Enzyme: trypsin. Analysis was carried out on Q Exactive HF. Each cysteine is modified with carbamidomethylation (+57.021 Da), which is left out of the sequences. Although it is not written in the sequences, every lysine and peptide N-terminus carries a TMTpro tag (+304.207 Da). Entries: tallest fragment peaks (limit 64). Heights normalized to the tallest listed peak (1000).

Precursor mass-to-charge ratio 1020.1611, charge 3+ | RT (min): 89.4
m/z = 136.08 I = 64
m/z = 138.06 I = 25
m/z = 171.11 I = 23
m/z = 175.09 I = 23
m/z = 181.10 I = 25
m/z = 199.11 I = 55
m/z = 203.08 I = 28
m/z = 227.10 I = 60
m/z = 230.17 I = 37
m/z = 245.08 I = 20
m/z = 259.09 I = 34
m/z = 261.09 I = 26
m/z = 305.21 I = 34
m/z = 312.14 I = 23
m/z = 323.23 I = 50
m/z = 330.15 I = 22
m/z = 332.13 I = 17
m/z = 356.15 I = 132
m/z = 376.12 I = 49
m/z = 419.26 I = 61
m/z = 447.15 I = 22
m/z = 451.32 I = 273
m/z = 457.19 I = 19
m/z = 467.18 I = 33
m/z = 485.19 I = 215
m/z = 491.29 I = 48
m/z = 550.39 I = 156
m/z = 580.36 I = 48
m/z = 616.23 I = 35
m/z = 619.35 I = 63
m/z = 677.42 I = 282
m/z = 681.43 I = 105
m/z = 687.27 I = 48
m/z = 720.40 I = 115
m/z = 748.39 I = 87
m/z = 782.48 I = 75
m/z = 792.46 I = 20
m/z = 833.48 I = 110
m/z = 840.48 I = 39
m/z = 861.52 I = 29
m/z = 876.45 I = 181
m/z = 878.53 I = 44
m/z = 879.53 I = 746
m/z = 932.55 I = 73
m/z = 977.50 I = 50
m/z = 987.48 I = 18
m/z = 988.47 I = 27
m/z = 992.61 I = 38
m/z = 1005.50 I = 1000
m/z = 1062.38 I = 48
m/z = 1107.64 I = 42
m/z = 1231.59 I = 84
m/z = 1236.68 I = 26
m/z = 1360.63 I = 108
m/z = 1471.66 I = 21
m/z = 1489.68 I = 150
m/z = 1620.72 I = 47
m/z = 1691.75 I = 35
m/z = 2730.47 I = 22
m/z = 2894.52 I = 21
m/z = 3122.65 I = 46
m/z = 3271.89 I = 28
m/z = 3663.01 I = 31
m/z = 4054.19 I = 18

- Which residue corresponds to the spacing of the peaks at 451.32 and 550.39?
  The difference is 99.07, which corresponds to valine (V), residue mass 99.07.

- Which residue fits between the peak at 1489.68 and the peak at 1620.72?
  The residue mass of methionine (M) is 131.04, which matches the gap of 131.04.

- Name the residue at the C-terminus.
  Lysine (K).

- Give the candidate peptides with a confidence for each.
  WQEQEPEEEMAMEDIPTMVK (99%)

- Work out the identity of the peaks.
  171.11 -> PT-CO internal, 175.09 -> MA-CO internal, 181.10 -> PT-H2O internal, 199.11 -> PT internal, 203.08 -> MA internal, 227.10 -> EP internal, 245.08 -> ED internal, 259.09 -> EE internal, 261.09 -> EM internal, 305.21 -> intact tag, 312.14 -> PTM-H2O internal, 330.15 -> PTM internal, 332.13 -> EMA internal, 356.15 -> EPE internal, 376.12 -> MED internal, 447.15 -> AMED internal, 451.32 -> y1, 485.19 -> EPEE internal, 491.29 -> b1, 550.39 -> y2, 616.23 -> PEEEM internal, 619.35 -> b2, 681.43 -> y3, 687.27 -> PEEEMA internal, 720.40 -> a3, 748.39 -> b3, 782.48 -> y4, 861.52 -> y5-H2O, 876.45 -> b4, 879.53 -> y5, 977.50 -> a5, 987.48 -> b5-H2O, 988.47 -> b5-NH3, 992.61 -> y6, 1005.50 -> b5, 1107.64 -> y7, 1231.59 -> b7, 1236.68 -> y8, 1360.63 -> b8, 1471.66 -> b9-H2O, 1489.68 -> b9, 1620.72 -> b10, 1691.75 -> b11

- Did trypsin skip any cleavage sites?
  Missed cleavages: none.

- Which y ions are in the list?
  y1, y2, y3, y4, y5, y6, y7 and y8.

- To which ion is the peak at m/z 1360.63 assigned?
  The ion b8 gives the peak at m/z 1360.63; it corresponds to the first 8 residues (WQEQEPEE), charge 1+.

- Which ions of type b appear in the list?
  b1, b2, b3, b4, b5, b7, b8, b9, b10 and b11.